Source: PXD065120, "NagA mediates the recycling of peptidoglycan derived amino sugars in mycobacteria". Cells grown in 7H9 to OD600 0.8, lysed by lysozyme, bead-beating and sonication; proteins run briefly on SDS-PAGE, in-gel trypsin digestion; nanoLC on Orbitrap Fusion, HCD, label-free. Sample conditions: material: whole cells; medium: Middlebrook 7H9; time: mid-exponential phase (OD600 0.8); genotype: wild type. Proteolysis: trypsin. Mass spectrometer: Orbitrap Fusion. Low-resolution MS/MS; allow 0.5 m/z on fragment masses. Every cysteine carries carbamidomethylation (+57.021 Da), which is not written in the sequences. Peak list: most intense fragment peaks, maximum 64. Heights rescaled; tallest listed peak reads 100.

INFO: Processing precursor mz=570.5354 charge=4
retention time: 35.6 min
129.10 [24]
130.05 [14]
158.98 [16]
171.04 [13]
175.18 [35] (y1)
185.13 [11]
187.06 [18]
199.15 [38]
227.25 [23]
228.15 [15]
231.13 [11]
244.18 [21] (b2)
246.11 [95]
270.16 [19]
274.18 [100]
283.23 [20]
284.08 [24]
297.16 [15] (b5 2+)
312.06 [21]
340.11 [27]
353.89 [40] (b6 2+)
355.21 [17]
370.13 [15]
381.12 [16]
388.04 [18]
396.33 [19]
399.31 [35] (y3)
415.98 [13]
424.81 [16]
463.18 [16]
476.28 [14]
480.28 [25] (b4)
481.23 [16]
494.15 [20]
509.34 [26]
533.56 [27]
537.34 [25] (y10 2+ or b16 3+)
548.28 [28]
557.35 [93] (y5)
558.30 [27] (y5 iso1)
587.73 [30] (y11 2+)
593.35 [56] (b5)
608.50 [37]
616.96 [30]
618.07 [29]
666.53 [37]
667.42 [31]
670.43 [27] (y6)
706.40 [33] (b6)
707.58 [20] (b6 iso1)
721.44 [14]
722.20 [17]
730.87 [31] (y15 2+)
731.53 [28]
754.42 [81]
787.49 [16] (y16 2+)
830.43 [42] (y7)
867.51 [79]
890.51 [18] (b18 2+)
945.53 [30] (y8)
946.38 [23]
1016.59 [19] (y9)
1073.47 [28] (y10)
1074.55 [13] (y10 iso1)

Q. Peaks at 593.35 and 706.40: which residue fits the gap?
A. Delta = 113.05; match: leucine or isoleucine (L/I) (residue mass 113.08).

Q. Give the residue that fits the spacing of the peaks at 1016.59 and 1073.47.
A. The spacing comes out at 56.88. That corresponds to glycine (G), residue mass 57.02.

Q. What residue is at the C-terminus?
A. It is arginine (R).

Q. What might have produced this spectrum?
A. DKHVIIIGGGDTGADCLGTSHR (0.99)

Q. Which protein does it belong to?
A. Glutamate synthase, small subunit (MSMEG_6458, A0R683), residues 287 to 308.

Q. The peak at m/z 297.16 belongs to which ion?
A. m/z 297.16 corresponds to b5 2+, i.e. the first 5 residues (DKHVI), charge 2+.

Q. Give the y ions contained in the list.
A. y1, y3, y5, y6, y7, y8, y9, y10, y11, y15 and y16.

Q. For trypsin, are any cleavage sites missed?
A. Missed sites: 1, after K2.